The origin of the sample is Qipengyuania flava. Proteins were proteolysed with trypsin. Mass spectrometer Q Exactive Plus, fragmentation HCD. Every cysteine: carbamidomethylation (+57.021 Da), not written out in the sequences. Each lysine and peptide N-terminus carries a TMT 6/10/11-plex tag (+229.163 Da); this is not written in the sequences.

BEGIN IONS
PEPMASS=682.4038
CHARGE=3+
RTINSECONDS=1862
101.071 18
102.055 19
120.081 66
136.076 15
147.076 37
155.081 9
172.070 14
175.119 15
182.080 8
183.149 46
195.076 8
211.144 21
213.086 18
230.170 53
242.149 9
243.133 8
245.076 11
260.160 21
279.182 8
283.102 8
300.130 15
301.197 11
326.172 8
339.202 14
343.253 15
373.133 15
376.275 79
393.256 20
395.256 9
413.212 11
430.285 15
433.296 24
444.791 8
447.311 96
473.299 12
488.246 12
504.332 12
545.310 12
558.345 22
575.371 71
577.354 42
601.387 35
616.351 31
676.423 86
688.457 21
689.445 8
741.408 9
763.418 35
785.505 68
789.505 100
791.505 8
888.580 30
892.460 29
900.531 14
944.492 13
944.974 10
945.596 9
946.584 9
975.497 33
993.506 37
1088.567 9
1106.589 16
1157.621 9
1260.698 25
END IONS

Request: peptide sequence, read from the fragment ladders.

The precursor ion at m/z 682.4038 carries charge 3+, so its neutral mass is 2044.190 Da.

y series from the C-terminal end, starting value H2O + H+ (19.018):
y1 376.275: +357.257 = K(+229.16)
y2 447.311: +71.036 = A
y3 575.371: +128.060 = Q
y4 688.457: +113.086 = L/I
y5 785.505: +97.048 = P
y6 900.531: +115.026 = D
y(n) 1157.621: +257.090 = a gap consistent with C(+57.02) + P, or E + Q
Step from the final y ion to the whole peptide (MH+): 887.58 = a gap that this step does not resolve

b series read N-terminus first; origin at a proton (1.007):
b1 343.253: +342.246 = L/I with the terminal +229.16
b2 430.285: +87.032 = S
b3 577.354: +147.069 = F
b4 676.423: +99.069 = V
b5 789.505: +113.082 = L/I
b6 888.580: +99.075 = V
b7 945.596: +57.016 = G
b(n) 1260.698: +315.102 = a gap consistent with E + W

Between the cleavages of b 945.596 and y 900.531, by the precursor mass: 200.08 = a gap consistent with A + E

From these steps alone: LSFVLVG{200.08}DPLQAK. L is written for L/I.

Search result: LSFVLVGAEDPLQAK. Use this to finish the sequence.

200.08 = AE (calculated 200.080)
Total: 2044.197 Da calculated, 2044.190 Da from the precursor.

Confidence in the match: 0.99
Annotated peaks:
  101.071 immonium Q
  102.055 immonium E
  120.081 immonium F
  183.149 int(PL-28)
  211.144 int(PL)
  213.086 int(DP)
  230.170 intact tag
  242.149 int(LQ)
  245.076 int(ED)
  326.172 int(DPL)
  339.202 int(PLQ)
  343.253 b1
  373.133 int(GAED)
  376.275 y1
  393.256 y5^2
  430.285 b2
  447.311 y2
  558.345 y3-17
  575.371 y3
  577.354 b3
  676.423 b4
  688.457 y4
  785.505 y5
  789.505 b5
  888.580 b6
  900.531 y6
  945.596 b7
  1157.621 y9
  1260.698 b10